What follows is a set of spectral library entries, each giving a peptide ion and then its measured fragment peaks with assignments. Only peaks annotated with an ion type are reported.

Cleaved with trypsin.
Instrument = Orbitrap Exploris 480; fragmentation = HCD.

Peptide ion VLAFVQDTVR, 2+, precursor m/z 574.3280
120.081 208 F immonium
157.134 41 LA-28 internal
175.119 147 y1
185.129 61 LA internal
185.165 691 a2
191.118 99 AF-28 internal
201.123 42 TV internal
213.160 537 b2
219.113 107 AF internal
274.188 38 y2
284.197 218 b3
375.236 95 y3
490.263 85 y4
717.389 412 y6
847.426 50 y7-17
864.458 455 y7
935.495 999 y8
1048.581 84 y9
Est. probability: 99%